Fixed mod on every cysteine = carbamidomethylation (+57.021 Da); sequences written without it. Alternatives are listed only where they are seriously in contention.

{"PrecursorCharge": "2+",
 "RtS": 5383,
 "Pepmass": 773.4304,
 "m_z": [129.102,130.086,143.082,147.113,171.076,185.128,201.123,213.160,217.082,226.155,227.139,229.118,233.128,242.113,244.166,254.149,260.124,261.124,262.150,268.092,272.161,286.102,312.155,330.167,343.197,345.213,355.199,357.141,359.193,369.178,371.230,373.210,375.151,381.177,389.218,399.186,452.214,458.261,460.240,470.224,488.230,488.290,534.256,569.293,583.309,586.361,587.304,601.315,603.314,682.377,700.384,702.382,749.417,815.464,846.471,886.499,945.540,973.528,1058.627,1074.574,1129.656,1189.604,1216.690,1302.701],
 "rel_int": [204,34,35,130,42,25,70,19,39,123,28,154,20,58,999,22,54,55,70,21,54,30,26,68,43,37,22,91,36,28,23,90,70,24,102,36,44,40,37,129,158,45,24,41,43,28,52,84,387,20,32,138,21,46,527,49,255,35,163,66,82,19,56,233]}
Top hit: LDTSAIVPYKVDPK
ID confidence: low
Could also be: IDTSAIVPYKVDPK [low]
These differ only by I and L, which have the same mass.
Neutral mass: 1544.846 Da
Ions assigned (best match): y1 147.113 | y2 244.166 | y3 359.193 | y4 458.261 | y5 586.361 | y6 749.417 | y7 846.471 | y8 945.540 | y9 1058.627 | y10 1129.656 | y11 1216.690 | b2 229.118 | b3 330.167 | b5 488.230 | b6 601.315 | b7 700.384 | b12 1302.701 | y1-H2O 129.102 | y1-NH3 130.086 | y2-H2O 226.155 | y2-NH3 227.139 | b3-H2O 312.155 | b4-H2O 399.186 | b5-H2O 470.224 | b6-H2O 583.309 | b7-H2O 682.377 | a2 201.123 | a5 460.240 | int(AI) 185.128 | int(IV) 213.160 | int(DT) 217.082 | int(PY-CO) 233.128 | int(TSA-H2O) 242.113 | int(SAI-H2O) 254.149 | int(TSA) 260.124 | int(PY) 261.124 | int(SAI) 272.161 | int(KVD) 343.197 | int(SAIV) 371.230 | int(TSAI) 373.210 | int(DTSA) 375.151 | int(PYK) 389.218 | int(VPYK) 488.290 | int(PYKVD) 603.314

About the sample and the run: The study covers Leishmania tarentolae and Trypanosoma cruzi cruzi. Peptides were produced with trypsin as the protease. Acquired on Q Exactive with HCD.